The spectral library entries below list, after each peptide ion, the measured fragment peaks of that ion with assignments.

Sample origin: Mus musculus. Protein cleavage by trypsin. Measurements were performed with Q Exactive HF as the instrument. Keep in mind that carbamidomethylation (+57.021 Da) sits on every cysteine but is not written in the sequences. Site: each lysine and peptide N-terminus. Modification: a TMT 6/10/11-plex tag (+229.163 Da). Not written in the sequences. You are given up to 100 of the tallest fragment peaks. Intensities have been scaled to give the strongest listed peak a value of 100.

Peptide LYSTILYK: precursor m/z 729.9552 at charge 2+
* mz 136.076 abund 5 immonium Y
* mz 173.150 abund 4
* mz 175.157 abund 4
* mz 186.153 abund 3
* mz 188.160 abund 7
* mz 214.526 abund 4
* mz 215.140 abund 1 internal-TI
* mz 229.167 abund 4
* mz 229.187 abund 2
* mz 230.170 abund 100 tag ion
* mz 233.093 abund 1
* mz 248.181 abund 1
* mz 284.161 abund 4 internal-STI-H2O
* mz 302.172 abund 1 internal-STI
* mz 315.260 abund 26 a1
* mz 316.129 abund 1
* mz 334.141 abund 5 internal-YST-H2O
* mz 342.251 abund 1
* mz 343.230 abund 1
* mz 343.255 abund 39 b1
* mz 352.150 abund 1 internal-YST
* mz 376.276 abund 29 y1
* mz 376.302 abund 1
* mz 415.257 abund 1 internal-STIL
* mz 447.225 abund 3
* mz 465.236 abund 1 internal-YSTI
* mz 478.322 abund 7 a2
* mz 506.319 abund 15 b2
* mz 539.340 abund 27 y2
* mz 565.357 abund 3 a3
* mz 575.342 abund 1 b3-H2O
* mz 593.351 abund 15 b3
* mz 632.357 abund 1
* mz 650.372 abund 4
* mz 652.424 abund 24 y3
* mz 666.405 abund 9 a4
* mz 676.387 abund 15 b4-H2O
* mz 694.399 abund 32 b4
* mz 763.455 abund 3
* mz 765.508 abund 8 y4
* mz 779.488 abund 9 a5
* mz 789.474 abund 7 b5-H2O
* mz 806.492 abund 1
* mz 807.482 abund 22 b5
* mz 866.559 abund 5 y5
* mz 892.573 abund 1 a6
* mz 920.569 abund 15 b6
* mz 953.590 abund 8 y6
* mz 1055.636 abund 1 a7
* mz 1083.632 abund 3 b7
* mz 1116.655 abund 7 y7
* mz 1229.738 abund 1
* mz 1300.776 abund 3
* mz 1301.775 abund 5
* mz 1302.777 abund 6
Reliability: very high

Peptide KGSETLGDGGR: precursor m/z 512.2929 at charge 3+
* mz 102.056 abund 7 immonium E
* mz 110.072 abund 62
* mz 112.088 abund 16 immonium R-NH3
* mz 113.976 abund 2
* mz 114.540 abund 2
* mz 115.087 abund 12
* mz 116.071 abund 13
* mz 120.081 abund 2
* mz 124.284 abund 2
* mz 131.607 abund 2
* mz 133.142 abund 2
* mz 152.083 abund 2
* mz 157.133 abund 3
* mz 158.093 abund 39 y1-NH3
* mz 170.870 abund 2
* mz 173.092 abund 2
* mz 173.150 abund 2
* mz 175.119 abund 57 y1
* mz 175.157 abund 2
* mz 176.160 abund 3
* mz 181.109 abund 4
* mz 182.093 abund 8
* mz 187.144 abund 2
* mz 209.104 abund 8
* mz 212.140 abund 3
* mz 214.454 abund 10
* mz 214.467 abund 3
* mz 214.479 abund 3
* mz 215.114 abund 7 y2-NH3
* mz 221.103 abund 4
* mz 230.171 abund 48 tag ion
* mz 247.196 abund 3
* mz 249.098 abund 2
* mz 253.835 abund 2
* mz 254.125 abund 3
* mz 255.146 abund 17
* mz 256.164 abund 2
* mz 267.109 abund 4
* mz 272.136 abund 14 y3-NH3
* mz 272.172 abund 42
* mz 280.221 abund 11
* mz 289.162 abund 100 y3
* mz 294.218 abund 4 b1^2+
* mz 321.220 abund 2
* mz 338.145 abund 2
* mz 340.026 abund 2
* mz 349.114 abund 2
* mz 352.247 abund 10
* mz 366.245 abund 8 b3^2+
* mz 367.126 abund 16
* mz 376.277 abund 3
* mz 416.769 abund 20
* mz 430.305 abund 3
* mz 430.767 abund 21 b4^2+
* mz 431.302 abund 2
* mz 432.311 abund 2
* mz 433.311 abund 3
* mz 438.162 abund 7
* mz 444.185 abund 3 y5-NH3
* mz 459.277 abund 4
* mz 461.211 abund 11 y5
* mz 467.294 abund 15
* mz 472.285 abund 3 b5-H2O^2+
* mz 480.757 abund 3
* mz 480.792 abund 2
* mz 481.292 abund 24 b5^2+
* mz 500.643 abund 2
* mz 509.199 abund 3
* mz 523.836 abund 8
* mz 565.839 abund 2
* mz 566.341 abund 10 b7^2+
* mz 574.298 abund 2 y6
* mz 585.337 abund 8
* mz 587.864 abund 4
* mz 623.856 abund 22 b8^2+
* mz 652.867 abund 4
* mz 653.351 abund 2
* mz 653.854 abund 3
* mz 656.374 abund 17
* mz 675.342 abund 12 y7
* mz 680.866 abund 2
* mz 688.871 abund 3
* mz 689.370 abund 18
* mz 689.872 abund 19
* mz 703.408 abund 3
* mz 733.150 abund 2
* mz 889.531 abund 3
* mz 948.441 abund 12 y10
* mz 1048.555 abund 2
* mz 1054.043 abund 2
* mz 1089.576 abund 8
* mz 1091.586 abund 7
* mz 1202.603 abund 3
* mz 1207.604 abund 2
* mz 1219.622 abund 3
* mz 1220.609 abund 10
* mz 1222.610 abund 10
* mz 1224.633 abund 4
* mz 1226.620 abund 4
* mz 1424.634 abund 2
Reliability: very high